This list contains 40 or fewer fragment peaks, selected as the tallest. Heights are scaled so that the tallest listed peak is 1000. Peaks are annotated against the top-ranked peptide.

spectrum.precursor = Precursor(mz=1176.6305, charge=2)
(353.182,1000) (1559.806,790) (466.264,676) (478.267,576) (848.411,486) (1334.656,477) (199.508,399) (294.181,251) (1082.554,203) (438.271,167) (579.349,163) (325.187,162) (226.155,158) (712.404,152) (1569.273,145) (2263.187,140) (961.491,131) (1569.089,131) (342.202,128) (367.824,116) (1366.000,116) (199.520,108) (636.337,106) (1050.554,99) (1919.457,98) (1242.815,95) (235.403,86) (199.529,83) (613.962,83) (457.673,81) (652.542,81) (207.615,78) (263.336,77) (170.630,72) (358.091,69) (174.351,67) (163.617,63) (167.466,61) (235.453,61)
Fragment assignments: 226.155 -> int(PK), 294.181 -> y2, 325.187 -> a3, 342.202 -> int(ILD), 353.182 -> b3, 438.271 -> a4, 466.264 -> b4, 478.267 -> y4, 579.349 -> b5, 636.337 -> y6, 712.404 -> int(PKPFEL), 848.411 -> y8, 961.491 -> y9, 1334.656 -> y12, 1559.806 -> y14
Top hit: (-17.03)-QQLILDVPKPFELPDGTPSFK (prob. 0.99)
Modified residues: cyclisation to pyroglutamate on the N-terminus | Mass error: +2.2 ppm | Intensity explained: 67% | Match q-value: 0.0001 | From protein: Heterogeneous nuclear ribonucleoprotein l (Hnrnp l), putative (C4QB35) | Location: 383-403 | Protein's organism: Schistosoma mansoni | Residues whose order the peaks leave open: Q1-L3, D6-V7, P8-K9, P10-E12, P14-D15, G16-T17, P18-S19, F20-K21

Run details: Organism: Schistosoma mansoni. Digestion of the proteins employed trypsin.